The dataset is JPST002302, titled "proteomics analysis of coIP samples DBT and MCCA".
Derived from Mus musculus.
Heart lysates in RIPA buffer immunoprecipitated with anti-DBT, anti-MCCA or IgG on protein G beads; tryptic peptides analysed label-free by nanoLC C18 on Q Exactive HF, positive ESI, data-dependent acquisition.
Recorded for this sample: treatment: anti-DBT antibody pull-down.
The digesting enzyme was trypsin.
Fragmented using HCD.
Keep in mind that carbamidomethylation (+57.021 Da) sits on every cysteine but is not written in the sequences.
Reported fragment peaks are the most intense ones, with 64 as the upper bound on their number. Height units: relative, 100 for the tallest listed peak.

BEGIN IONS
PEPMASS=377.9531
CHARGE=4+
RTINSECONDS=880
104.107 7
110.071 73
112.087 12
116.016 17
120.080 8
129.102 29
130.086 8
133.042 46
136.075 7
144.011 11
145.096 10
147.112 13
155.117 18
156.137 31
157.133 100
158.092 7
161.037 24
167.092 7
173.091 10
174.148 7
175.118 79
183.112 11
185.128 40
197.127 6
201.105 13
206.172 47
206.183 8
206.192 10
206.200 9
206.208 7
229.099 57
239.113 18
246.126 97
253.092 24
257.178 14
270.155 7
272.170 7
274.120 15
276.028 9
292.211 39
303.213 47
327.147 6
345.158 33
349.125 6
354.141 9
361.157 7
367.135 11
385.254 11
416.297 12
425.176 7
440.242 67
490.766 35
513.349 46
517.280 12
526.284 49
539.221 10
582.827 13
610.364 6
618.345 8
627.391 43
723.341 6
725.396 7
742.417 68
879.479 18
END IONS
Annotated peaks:
  175.12 y1
  303.21 y2
  416.30 y3
  513.35 y4
  257.18 y4++
  627.39 y5
  742.42 y6
  879.48 y7
  440.24 y7++
  490.77 y8++
  526.28 y9++
  582.83 y10++
  618.35 y11++
  274.12 b2
  345.16 b3
  158.09 y1-NH3
  610.36 y5-NH3
  725.40 y6-NH3
  517.28 y9-H2O++
  327.15 b3-H2O
  133.04 a1
  246.13 a2
  145.10 AT-CO internal
  157.13 LA-CO internal
  173.09 AT internal
  185.13 LA internal
  239.11 TH internal
  253.09 HD internal
  354.14 THD internal
  367.14 HDN internal
  425.18 ATHD internal
  110.07 imm(H)
  112.09 imm(R-NH3)
Top hit: CLALATHDNPLKR
Estimated probability: 99%
Also possible: nothing close
Calculated mass: 1507.7929 Da
Intensity explained: 70%
Backbone bonds with an ion: 11 of 12
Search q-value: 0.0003
From protein: Sarcoplasmic/endoplasmic reticulum calcium ATPase 2 (Atp2a2, O55143)
Organism: Mus musculus